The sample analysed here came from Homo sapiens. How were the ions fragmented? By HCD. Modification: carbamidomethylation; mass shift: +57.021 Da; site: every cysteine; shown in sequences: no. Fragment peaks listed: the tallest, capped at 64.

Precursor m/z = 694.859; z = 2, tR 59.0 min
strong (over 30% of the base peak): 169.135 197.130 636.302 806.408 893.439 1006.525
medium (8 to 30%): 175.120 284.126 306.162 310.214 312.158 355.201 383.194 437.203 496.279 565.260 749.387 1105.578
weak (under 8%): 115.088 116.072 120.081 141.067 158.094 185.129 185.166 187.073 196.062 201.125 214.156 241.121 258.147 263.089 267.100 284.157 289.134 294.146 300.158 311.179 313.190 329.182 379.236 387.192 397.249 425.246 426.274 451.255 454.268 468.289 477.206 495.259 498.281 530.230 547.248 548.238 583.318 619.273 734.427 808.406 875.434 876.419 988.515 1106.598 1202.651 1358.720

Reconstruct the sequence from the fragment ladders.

The precursor, m/z 694.859 with charge state 2+, has neutral mass 1387.703 Da.

Start at 19.018 (water plus a proton) and follow the y series from the C-terminus:
y1 175.120: +156.102 = R
y2 306.162: +131.042 = M
y3 437.203: +131.041 = M
y4 565.260: +128.057 = Q
y5 636.302: +71.042 = A
y6 749.387: +113.085 = L/I
y7 806.408: +57.021 = G
y8 893.439: +87.031 = S
y9 1006.525: +113.086 = L/I
y11 1202.651: +196.126 = a gap, perhaps P + V
Gap between the last y ion and the whole peptide (MH+): 186.06 = a gap, perhaps W, or A + D, or E + G

Stepping through the b ions from the N-terminus, beginning from a proton (1.007):
b? 187.073: +186.066 = a gap, perhaps W, or A + D, or E + G
b? 284.126: +97.053 = P
b? 383.194: +99.068 = V
b? 496.279: +113.085 = L/I
b? 583.318: +87.039 = S

That gives <186.066>PVLSGLAQMMR; these steps do not settle the rest. L stands for leucine or isoleucine, which have the same mass.

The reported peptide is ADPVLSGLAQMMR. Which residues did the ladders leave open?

186.066 = AD (calculated 186.064)
The whole peptide comes to 1387.695 Da, against 1387.703 measured.

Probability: 99%
Assigned peaks:
169.14  internal-PV-CO
893.44  y8
1006.53  y9
197.13  internal-PV
806.41  y7
636.30  y5
284.13  b3
175.12  y1
310.21  internal-PVL
749.39  y6
565.26  y4
383.19  b4
437.20  y3
355.20  a4
496.28  b5
306.16  y2
312.16  internal-DPV
988.52  y9-H2O
548.24  y4-NH3
397.25  internal-PVLS
201.13  internal-LS
876.42  y8-NH3
875.43  y8-H2O
583.32  b6
547.25  y4-H2O
289.13  y2-NH3
187.07  b2
1202.65  y11
263.09  internal-MM
158.09  y1-NH3
313.19  internal-LAQ
329.18  internal-SGLA
258.15  internal-LSG
468.29  a5
454.27  internal-PVLSG
185.13  internal-LA
619.27  y5-NH3